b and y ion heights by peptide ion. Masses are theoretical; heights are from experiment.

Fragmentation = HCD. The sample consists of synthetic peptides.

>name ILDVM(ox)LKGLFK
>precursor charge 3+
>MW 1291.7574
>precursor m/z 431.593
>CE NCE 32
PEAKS
147.113 | 100 = y_1
227.175 | 19 = b_2
294.181 | 68 = y_2
342.202 | 3 = b_3
353.237 | 4 = y_6(2+)
407.265 | 10 = y_3
426.754 | 57 = y_7(2+)
464.287 | 83 = y_4
476.288 | 78 = y_8(2+)
533.802 | 89 = y_9(2+)
588.306 | 7 = b_5
590.344 | 54 = y_10(2+)
592.382 | 66 = y_5
705.466 | 80 = y_6
852.501 | 65 = y_7
886.507 | 10 = b_8
951.570 | 17 = y_8
1066.597 | 11 = y_9
$$$$

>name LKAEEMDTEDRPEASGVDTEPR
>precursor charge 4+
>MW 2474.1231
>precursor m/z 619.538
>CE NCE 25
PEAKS
175.119 | 2 = y_1
242.186 | 5 = b_2
251.635 | 5 = y_4(2+)
272.172 | 23 = y_2
309.148 | 9 = y_5(2+)
358.682 | 2 = y_6(2+)
401.214 | 14 = y_3
409.192 | 2 = b_7(2+)
430.709 | 2 = y_8(2+)
459.715 | 3 = b_8(2+)
502.262 | 30 = y_4
524.237 | 2 = b_9(2+)
571.309 | 3 = b_5
617.289 | 86 = y_5
659.801 | 3 = b_11(2+)
692.313 | 2 = b_19(3+)
714.839 | 6 = y_13(2+)
716.357 | 3 = y_6
772.849 | 8 = b_13(2+)
779.361 | 5 = y_14(2+)
808.367 | 19 = b_14(2+)
817.376 | 3 = b_7
851.883 | 16 = b_15(2+)
880.394 | 100 = b_16(2+)
887.398 | 3 = y_16(2+)
918.424 | 2 = b_8
929.928 | 16 = b_17(2+)
931.448 | 5 = y_9
987.441 | 9 = b_18(2+)
$$$$

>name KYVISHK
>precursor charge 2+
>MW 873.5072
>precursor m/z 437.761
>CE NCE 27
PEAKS
147.113 | 21 = y_1
284.172 | 12 = y_2
292.166 | 8 = b_2
364.708 | 2 = b_6(2+)
371.204 | 21 = y_3
373.713 | 7 = y_6(2+)
391.234 | 5 = b_3
484.288 | 22 = y_4
504.318 | 4 = b_4
583.356 | 66 = y_5
591.350 | 4 = b_5
728.409 | 28 = b_6
746.420 | 100 = y_6
$$$$

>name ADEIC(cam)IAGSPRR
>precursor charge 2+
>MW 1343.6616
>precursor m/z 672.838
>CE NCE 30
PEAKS
175.119 | 15 = y_1
187.071 | 5 = b_2
316.114 | 17 = b_3
428.273 | 2 = y_3
429.198 | 6 = b_4
458.743 | 8 = y_8(2+)
515.285 | 23 = y_9(2+)
572.326 | 6 = y_5
579.806 | 100 = y_10(2+)
589.229 | 7 = b_5
637.320 | 2 = y_11(2+)
643.363 | 10 = y_6
702.313 | 2 = b_6
756.448 | 5 = y_7
773.350 | 2 = b_7
916.478 | 11 = y_8
1170.557 | 8 = b_11
$$$$

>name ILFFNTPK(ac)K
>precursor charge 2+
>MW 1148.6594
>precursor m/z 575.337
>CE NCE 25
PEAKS
147.113 | 4 = y_1
227.175 | 49 = b_2
374.244 | 11 = b_3
414.271 | 12 = y_3
462.253 | 27 = y_7(2+)
515.319 | 7 = y_4
518.795 | 6 = y_8(2+)
521.312 | 1 = b_4
629.362 | 20 = y_5
635.355 | 1 = b_5
736.403 | 1 = b_6
776.430 | 33 = y_6
923.499 | 100 = y_7
1003.561 | 1 = b_8
1036.583 | 11 = y_8
$$$$